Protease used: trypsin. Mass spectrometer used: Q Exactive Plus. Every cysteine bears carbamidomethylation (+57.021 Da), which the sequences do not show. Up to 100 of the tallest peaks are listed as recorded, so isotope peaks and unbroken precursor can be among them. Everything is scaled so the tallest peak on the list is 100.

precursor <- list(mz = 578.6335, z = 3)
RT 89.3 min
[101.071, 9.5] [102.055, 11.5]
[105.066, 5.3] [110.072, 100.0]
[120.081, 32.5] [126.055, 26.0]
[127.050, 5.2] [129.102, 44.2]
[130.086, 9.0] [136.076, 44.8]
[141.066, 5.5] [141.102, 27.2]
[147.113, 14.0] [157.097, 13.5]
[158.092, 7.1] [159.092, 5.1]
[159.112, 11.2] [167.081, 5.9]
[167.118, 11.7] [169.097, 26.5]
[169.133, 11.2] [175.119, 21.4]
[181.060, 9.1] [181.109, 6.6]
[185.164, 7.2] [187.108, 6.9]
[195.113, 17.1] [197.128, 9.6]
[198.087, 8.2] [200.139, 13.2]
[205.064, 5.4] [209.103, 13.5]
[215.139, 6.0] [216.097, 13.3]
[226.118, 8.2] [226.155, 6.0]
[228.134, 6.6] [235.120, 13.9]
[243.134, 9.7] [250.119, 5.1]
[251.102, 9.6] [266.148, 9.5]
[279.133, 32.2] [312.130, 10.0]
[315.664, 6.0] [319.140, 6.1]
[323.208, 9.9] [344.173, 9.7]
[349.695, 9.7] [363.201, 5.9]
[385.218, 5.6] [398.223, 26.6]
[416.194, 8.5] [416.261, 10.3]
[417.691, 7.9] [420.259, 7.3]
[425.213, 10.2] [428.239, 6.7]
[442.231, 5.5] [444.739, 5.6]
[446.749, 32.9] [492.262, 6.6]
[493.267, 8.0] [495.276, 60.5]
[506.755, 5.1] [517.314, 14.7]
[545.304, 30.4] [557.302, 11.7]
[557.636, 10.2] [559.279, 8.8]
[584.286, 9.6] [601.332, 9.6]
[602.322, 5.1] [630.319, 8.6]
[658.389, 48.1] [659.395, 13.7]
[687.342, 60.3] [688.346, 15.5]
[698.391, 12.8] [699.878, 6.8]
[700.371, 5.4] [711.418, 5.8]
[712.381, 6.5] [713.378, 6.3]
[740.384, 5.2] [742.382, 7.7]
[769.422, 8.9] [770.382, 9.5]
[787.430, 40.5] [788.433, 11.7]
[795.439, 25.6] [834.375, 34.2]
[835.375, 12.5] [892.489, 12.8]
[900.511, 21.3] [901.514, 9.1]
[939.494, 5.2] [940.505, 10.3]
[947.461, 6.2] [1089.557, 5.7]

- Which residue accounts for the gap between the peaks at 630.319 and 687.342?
  Observed difference: 57.023. Matching residue: glycine (G). Residue mass: 57.021.

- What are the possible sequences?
  RLDSSAGM[Oxidation]LEIEQLR (99%)

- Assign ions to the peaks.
  175.12 y_1 +R, 416.26 y_3 +QL, 545.30 y_4 +E, 658.39 y_5 +I, 787.43 y_6 +E, 900.51 y_7 +L, 385.22 b_3 +RLD, 559.28 b_5 +SS, 630.32 b_6 +A, 315.66 b_6++, 687.34 b_7 +G, 344.17 b_7++, 834.38 b_8 +M[Oxidation], 417.69 b_8++, 947.46 b_9 +L, 158.09 y_1-NH3, 769.42 y_6-H2O, 770.38 b_8-CH4SO, 602.32 a_6, 557.30 p-CH4SO+++, 198.09 int SAG-H2O, 216.10 int SAG, 101.07 imm. Q, 102.06 imm. E, 557.64 p-CH4SO+++ isotope, 659.40 y_5 isotope, 688.35 b_7 isotope, 788.43 y_6 isotope, 835.38 b_8 isotope, 901.51 y_7 isotope

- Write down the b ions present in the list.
  b3, b5, b6, b7, b8 and b9.

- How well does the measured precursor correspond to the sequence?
  Against the calculated m/z of 578.6332, the error is +0.5 ppm.

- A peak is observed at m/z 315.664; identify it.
  It is b_6++ at m/z 315.664: the first 6 residues (RLDSSA), charge 2+.